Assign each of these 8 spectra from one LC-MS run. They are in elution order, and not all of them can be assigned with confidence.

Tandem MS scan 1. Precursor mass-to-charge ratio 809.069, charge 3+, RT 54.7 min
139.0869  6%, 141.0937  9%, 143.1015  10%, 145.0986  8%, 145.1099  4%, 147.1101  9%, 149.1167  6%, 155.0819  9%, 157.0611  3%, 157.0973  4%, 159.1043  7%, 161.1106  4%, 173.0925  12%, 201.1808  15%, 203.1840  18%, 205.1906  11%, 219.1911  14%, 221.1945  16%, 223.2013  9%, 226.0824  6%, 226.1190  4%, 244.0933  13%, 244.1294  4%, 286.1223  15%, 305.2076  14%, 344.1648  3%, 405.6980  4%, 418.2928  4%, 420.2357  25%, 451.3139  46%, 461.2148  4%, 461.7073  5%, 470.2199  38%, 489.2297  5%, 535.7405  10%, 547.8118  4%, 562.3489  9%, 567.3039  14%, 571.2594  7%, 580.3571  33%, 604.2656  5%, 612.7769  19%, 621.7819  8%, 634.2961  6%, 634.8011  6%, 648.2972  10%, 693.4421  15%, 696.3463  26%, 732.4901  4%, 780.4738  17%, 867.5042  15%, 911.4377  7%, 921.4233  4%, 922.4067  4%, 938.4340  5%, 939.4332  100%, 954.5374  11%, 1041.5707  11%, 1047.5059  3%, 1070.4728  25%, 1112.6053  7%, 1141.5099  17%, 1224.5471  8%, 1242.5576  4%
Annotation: 451.3139 is y1 | 580.3571 is y2 | 693.4421 is y3 | 780.4738 is y4 | 867.5042 is y5 | 954.5374 is y6 | 1041.5707 is y7 | 1112.6053 is y8 | 420.2357 is b1 | 567.3039 is b2 | 696.3463 is b3 | 939.4332 is b5 | 1070.4728 is b6 | 1141.5099 is b7 | 1242.5576 is b8 | 562.3489 is y2-H2O | 921.4233 is b5-H2O | 922.4067 is b5-NH3 | 1224.5471 is b8-H2O | 911.4377 is a5 | 155.0819 is AT-H2O internal | 173.0925 is AT internal | 226.0824 is EN-H2O internal | 226.1190 is ATA-H2O internal | 244.0933 is EN internal | 244.1294 is ATA internal
Match: (+304.21)-DFENEMATAASSSSLEK(+304.21)
How sure: high, 99%
Intensity explained: 57%; Backbone bonds with an ion: 15 of 16; Peptide ends: one end was not made by the enzyme

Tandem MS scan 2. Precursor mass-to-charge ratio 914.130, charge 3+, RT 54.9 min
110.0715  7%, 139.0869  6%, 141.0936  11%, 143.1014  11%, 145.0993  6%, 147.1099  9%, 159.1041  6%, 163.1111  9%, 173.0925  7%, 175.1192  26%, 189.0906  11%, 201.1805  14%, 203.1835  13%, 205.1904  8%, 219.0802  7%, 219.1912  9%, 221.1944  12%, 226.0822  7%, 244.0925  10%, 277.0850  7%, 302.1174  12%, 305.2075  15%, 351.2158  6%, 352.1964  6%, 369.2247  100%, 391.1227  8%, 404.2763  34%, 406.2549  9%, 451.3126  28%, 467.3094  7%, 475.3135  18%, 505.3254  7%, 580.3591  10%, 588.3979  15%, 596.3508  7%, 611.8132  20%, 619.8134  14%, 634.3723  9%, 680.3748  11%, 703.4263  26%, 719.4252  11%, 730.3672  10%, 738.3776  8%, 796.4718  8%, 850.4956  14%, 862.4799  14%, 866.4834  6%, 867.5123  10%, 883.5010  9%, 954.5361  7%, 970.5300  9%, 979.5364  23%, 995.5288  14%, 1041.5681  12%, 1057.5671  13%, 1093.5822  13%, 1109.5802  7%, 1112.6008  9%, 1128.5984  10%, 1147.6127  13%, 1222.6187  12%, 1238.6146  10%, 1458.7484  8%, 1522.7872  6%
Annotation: 451.3126 is y1 | 580.3591 is y2 | 404.2763 is b1 | 475.3135 is b2 | 588.3979 is b3 | 703.4263 is b4 | 850.4956 is b5 | 979.5364 is b6 | 1093.5822 is b7 | 1222.6187 is b8
Match: (+304.21)-VALDFENEMSM(+15.99)AAASSSVEK(+304.21)
How sure: low, 55%
Not ruled out: (+304.21)-VALDFENEM(+15.99)SMAAASSSVEK(+304.21) - low, 45%
The peaks do not settle the modification site.

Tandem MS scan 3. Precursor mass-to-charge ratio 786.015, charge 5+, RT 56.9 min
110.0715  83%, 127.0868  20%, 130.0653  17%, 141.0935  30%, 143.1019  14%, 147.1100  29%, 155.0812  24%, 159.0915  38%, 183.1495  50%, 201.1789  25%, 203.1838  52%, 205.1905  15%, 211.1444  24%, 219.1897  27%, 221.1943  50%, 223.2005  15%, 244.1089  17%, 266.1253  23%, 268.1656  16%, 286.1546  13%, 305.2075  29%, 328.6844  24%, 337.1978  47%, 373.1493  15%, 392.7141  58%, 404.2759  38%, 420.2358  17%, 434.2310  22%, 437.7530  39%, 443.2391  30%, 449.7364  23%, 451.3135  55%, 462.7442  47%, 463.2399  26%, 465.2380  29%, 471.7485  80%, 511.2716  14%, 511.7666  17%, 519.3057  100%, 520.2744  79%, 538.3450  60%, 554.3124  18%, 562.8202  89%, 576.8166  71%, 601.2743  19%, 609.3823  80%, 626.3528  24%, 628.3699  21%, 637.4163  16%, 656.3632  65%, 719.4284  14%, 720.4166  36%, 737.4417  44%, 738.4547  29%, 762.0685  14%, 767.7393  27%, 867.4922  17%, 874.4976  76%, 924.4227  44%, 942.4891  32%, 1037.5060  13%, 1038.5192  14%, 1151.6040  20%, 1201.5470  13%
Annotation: 451.3135 is y1 | 609.3823 is y3 | 737.4417 is y4 | 874.4976 is y5 | 437.7530 is y5^2 | 767.7393 is y18^3 | 404.2759 is b1 | 519.3057 is b2 | 656.3632 is b3 | 328.6844 is b3^2 | 392.7141 is b4^2 | 443.2391 is b5^2 | 942.4891 is b6 | 471.7485 is b6^2 | 520.2744 is b7^2 | 576.8166 is b8^2 | 626.3528 is b9^2 | 719.4284 is y4-H2O | 720.4166 is y4-NH3 | 434.2310 is b5-H2O^2 | 462.7442 is b6-H2O^2 | 463.2399 is b6-NH3^2 | 511.2716 is b7-H2O^2 | 511.7666 is b7-NH3^2 | 628.3699 is a3 | 127.0868 is GP-CO internal | 155.0812 is GP internal | 183.1495 is PI-CO internal | 211.1444 is PI internal | 244.1089 is WG internal | 266.1253 is HQ internal | 268.1656 is GPI internal | 286.1546 is VW internal | 373.1493 is WGE internal | 110.0715 is immonium H | 159.0915 is immonium W
Match: (+304.21)-VDHQTGPIVWGEPGTNGQHAFYQLIHQGTK(+304.21) via the M+2 peak
How sure: low, 50%
Not ruled out: (+304.21)-VDHQTGPIVWGEPGTN(+0.98)GQHAFYQLIHQGTK(+304.21) via the M+1 peak - very low, 35%
The extra dalton could be deamidation or an isotope peak.

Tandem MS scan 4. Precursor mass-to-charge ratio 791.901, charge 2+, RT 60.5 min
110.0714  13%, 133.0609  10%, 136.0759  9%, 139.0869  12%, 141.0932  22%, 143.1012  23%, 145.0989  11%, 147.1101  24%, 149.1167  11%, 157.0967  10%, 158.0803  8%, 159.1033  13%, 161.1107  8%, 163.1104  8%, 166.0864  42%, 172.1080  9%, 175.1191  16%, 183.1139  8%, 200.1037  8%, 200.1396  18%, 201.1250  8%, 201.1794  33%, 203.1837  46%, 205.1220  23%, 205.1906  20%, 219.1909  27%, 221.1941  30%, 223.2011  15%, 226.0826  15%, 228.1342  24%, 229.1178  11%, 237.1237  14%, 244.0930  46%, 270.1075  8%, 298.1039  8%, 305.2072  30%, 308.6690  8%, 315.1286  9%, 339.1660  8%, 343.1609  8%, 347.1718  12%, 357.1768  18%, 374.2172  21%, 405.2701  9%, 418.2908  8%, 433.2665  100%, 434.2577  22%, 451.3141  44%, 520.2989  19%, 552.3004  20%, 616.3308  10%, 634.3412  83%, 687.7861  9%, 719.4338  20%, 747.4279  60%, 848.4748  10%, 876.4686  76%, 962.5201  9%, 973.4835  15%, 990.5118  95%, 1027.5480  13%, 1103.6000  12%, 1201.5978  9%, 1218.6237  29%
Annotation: 166.0864 is y1 | 237.1237 is y2 | 433.2665 is b1 | 520.2989 is b2 | 634.3412 is b3 | 747.4279 is b4 | 876.4686 is b5 | 990.5118 is b6 | 1103.6000 is b7 | 1218.6237 is b8 | 347.1718 is y3-H2O | 616.3308 is b3-H2O | 973.4835 is b6-NH3 | 1201.5978 is b8-NH3 | 405.2701 is a1 | 719.4338 is a4 | 848.4748 is a5 | 962.5201 is a6 | 172.1080 is QA-CO internal | 200.1037 is QA internal | 200.1396 is NL-CO internal | 226.0826 is EN-H2O internal | 228.1342 is NL internal | 229.1178 is LD internal | 244.0930 is EN internal | 315.1286 is DQA internal | 339.1660 is NLE-H2O internal | 343.1609 is NLD internal | 357.1768 is NLE internal
Match: (+304.21)-QSNLENLDQAF
How sure: high, 99%
Intensity explained: 57%; Backbone bonds with an ion: 10 of 10; Peptide ends: one end was not made by the enzyme

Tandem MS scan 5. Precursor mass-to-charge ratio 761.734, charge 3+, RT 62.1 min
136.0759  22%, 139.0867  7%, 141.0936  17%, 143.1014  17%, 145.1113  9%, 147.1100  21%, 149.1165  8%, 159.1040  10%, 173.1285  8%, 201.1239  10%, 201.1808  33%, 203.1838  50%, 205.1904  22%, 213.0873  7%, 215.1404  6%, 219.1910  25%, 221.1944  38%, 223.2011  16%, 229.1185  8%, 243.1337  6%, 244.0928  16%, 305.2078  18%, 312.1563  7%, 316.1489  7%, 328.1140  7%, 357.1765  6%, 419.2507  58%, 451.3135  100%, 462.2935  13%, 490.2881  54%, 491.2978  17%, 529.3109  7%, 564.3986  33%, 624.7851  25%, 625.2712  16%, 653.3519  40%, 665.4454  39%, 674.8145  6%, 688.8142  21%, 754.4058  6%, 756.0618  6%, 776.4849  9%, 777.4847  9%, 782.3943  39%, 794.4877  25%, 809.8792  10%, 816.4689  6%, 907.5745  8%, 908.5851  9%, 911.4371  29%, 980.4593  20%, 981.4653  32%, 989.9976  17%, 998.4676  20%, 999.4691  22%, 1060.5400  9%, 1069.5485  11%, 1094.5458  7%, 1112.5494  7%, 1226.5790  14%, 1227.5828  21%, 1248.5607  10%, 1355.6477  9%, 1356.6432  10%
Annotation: 451.3135 is y1 | 564.3986 is y2 | 665.4454 is y3 | 794.4877 is y4 | 907.5745 is y5 | 419.2507 is b1 | 490.2881 is b2 | 653.3519 is b3 | 782.3943 is b4 | 911.4371 is b5 | 998.4676 is b6 | 1248.5607 is b8 | 980.4593 is b6-H2O | 462.2935 is a2 | 756.0618 is prec-NH3^3 | 173.1285 is SL-CO internal | 201.1239 is SL internal | 243.1337 is LE internal | 136.0759 is immonium Y | 908.5851 is y5 iso1 | 999.4691 is b6 iso1
Match: (+304.21)-NAYEESLDQLETLK(+304.21) and a sodium ion in place of a proton (+21.982 Da), position not fixed by the fragments
How sure: fairly high, 90%

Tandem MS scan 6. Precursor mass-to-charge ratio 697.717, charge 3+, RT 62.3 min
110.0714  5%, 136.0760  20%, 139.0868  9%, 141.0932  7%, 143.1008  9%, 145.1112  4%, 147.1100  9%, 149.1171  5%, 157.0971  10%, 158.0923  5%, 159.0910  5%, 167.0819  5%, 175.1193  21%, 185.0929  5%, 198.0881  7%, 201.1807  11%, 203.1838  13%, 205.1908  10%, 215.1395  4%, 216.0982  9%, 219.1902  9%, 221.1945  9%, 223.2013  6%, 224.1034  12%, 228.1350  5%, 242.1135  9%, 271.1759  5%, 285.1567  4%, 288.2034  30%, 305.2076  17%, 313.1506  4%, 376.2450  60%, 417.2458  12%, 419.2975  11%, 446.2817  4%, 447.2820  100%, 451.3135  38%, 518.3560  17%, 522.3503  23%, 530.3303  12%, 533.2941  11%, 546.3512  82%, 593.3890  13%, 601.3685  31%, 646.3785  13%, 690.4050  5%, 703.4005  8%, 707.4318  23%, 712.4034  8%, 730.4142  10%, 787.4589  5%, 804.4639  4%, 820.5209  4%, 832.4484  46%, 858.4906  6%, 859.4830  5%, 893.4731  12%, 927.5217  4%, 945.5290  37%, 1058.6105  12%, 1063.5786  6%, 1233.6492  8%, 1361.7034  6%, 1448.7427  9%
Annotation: 175.1193 is y1 | 288.2034 is y2 | 417.2458 is y3 | 530.3303 is y4 | 601.3685 is y5 | 730.4142 is y6 | 893.4731 is y7 | 1063.5786 is y9 | 1233.6492 is y11 | 1361.7034 is y13 | 1448.7427 is y14 | 376.2450 is b1 | 447.2820 is b2 | 546.3512 is b3 | 787.4589 is b6 | 858.4906 is b7 | 945.5290 is b8 | 158.0923 is y1-NH3 | 271.1759 is y2-NH3 | 712.4034 is y6-H2O | 927.5217 is b8-H2O | 419.2975 is a2 | 518.3560 is a3 | 157.0971 is PS-CO internal | 167.0819 is PS-H2O internal | 185.0929 is PS internal | 198.0881 is SGA-H2O internal | 216.0982 is SGA internal | 224.1034 is PSG-H2O internal | 242.1135 is PSG internal | 313.1506 is PSGA internal | 136.0760 is immonium Y
Match: (+304.21)-AAVPSGAST(-18.01)GIYEALELR
How sure: medium, 70%
Not ruled out: (+304.21)-AAVPSGAS(-18.01)TGIYEALELR - very low, 20%
The peaks do not settle the modification site.

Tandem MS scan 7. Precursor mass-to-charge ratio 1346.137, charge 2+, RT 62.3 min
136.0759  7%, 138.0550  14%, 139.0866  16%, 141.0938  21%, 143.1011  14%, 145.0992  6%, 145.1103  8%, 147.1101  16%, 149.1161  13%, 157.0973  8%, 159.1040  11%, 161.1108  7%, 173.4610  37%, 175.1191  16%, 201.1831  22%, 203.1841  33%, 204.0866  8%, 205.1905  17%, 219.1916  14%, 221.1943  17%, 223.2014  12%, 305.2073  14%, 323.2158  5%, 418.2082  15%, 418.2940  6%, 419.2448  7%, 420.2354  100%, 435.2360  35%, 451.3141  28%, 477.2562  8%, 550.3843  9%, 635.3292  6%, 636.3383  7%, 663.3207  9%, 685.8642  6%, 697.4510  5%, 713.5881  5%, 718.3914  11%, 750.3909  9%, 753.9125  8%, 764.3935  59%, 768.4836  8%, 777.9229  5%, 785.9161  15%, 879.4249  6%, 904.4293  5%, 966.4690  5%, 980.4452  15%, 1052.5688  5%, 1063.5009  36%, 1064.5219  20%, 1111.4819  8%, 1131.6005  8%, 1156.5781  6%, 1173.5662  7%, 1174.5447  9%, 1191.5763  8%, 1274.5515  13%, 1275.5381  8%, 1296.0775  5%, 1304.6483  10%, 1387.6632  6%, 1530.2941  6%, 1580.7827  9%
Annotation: 175.1191 is y1 | 435.2360 is y3 | 764.3935 is y6 | 879.4249 is y7 | 966.4690 is y8 | 1063.5009 is y9 | 1191.5763 is y10 | 1304.6483 is y11 | 1580.7827 is y13 | 420.2354 is b1 | 477.2562 is b2 | 663.3207 is b4 | 980.4452 is b7 | 1111.4819 is b8 | 1274.5515 is b9 | 418.2082 is y3-NH3 | 1173.5662 is y10-H2O | 1174.5447 is y10-NH3 | 635.3292 is a4 | 136.0759 is immonium Y
Match: (+304.21)-N(+0.98)GGETSEMYLIQPSDSIEPYR
How sure: high, 99%
Intensity explained: 43%; Backbone bonds with an ion: 14 of 20

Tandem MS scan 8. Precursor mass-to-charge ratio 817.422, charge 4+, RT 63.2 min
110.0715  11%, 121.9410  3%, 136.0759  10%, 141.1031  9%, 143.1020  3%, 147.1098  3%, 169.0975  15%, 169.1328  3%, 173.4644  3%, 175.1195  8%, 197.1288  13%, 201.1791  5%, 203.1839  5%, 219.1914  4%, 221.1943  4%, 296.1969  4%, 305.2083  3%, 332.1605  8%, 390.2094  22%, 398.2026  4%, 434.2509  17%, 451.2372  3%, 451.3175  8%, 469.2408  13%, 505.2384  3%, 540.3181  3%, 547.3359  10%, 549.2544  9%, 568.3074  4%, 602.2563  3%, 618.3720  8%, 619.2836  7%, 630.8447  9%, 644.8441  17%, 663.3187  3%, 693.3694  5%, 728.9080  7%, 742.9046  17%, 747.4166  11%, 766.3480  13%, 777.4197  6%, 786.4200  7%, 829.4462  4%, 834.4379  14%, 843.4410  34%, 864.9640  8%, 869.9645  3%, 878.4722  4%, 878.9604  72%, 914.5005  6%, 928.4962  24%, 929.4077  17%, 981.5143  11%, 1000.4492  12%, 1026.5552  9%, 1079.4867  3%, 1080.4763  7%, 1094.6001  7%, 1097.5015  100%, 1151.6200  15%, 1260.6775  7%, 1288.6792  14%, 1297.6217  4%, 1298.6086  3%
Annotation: 175.1195 is y1 | 390.2094 is y3 | 505.2384 is y4 | 619.2836 is y5 | 766.3480 is y6 | 929.4077 is y7 | 1000.4492 is y8 | 1097.5015 is y9 | 549.2544 is y9^2 | 1297.6217 is y11 | 434.2509 is b1 | 547.3359 is b2 | 618.3720 is b3 | 747.4166 is b4 | 981.5143 is b6 | 1094.6001 is b7 | 1151.6200 is b8 | 1288.6792 is b9 | 644.8441 is b9^2 | 693.3694 is b10^2 | 742.9046 is b11^2 | 786.4200 is b12^2 | 843.4410 is b13^2 | 878.9604 is b14^2 | 928.4962 is b15^2 | 602.2563 is y5-NH3 | 1079.4867 is y9-H2O | 1080.4763 is y9-NH3 | 777.4197 is b12-H2O^2 | 834.4379 is b13-H2O^2 | 869.9645 is b14-H2O^2 | 1026.5552 is b17-H2O^2 | 1260.6775 is a9 | 141.1031 is PA-CO internal | 169.0975 is PA internal | 169.1328 is PV-CO internal | 197.1288 is PV internal | 332.1605 is PAY internal | 398.2026 is PVSN internal | 469.2408 is PVSNA internal | 568.3074 is PVSNAV internal | 110.0715 is immonium H | 136.0759 is immonium Y
Match: (+304.21)-EIAEAYLGHPVSNAVITVPAYFNDSQR via the M+1 peak
How sure: high, 99%
Intensity explained: 86%; Backbone bonds with an ion: 23 of 26

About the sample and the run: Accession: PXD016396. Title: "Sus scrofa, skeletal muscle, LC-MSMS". Source species: Sus scrofa domesticus. Weaned piglets were fed a control diet (1.31% lysine), a lysine-deficient diet (0.83%), or a lysine-deficient diet followed by rescue with the control level, to test whether satellite cells and the mTORC1 pathway mediate lysine-driven muscle growth. Longissimus dorsi muscle from day 28 was analysed by 8-plex iTRAQ proteomics, with the three diet groups multiplexed in each run. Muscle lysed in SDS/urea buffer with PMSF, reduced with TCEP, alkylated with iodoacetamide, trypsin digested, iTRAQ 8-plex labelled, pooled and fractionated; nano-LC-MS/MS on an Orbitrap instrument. The sample: run type: fraction series; strain: Duroc x Landrace x Large White crossbred; material: longissimus dorsi skeletal muscle; multiplexed diets: control (1.31% lysine), lysine deficiency (0.83% lysine), lysine rescue, pooled reference; fraction: 8. The protein sample was treated with trypsin for digestion. Setup: Orbitrap Fusion, HCD.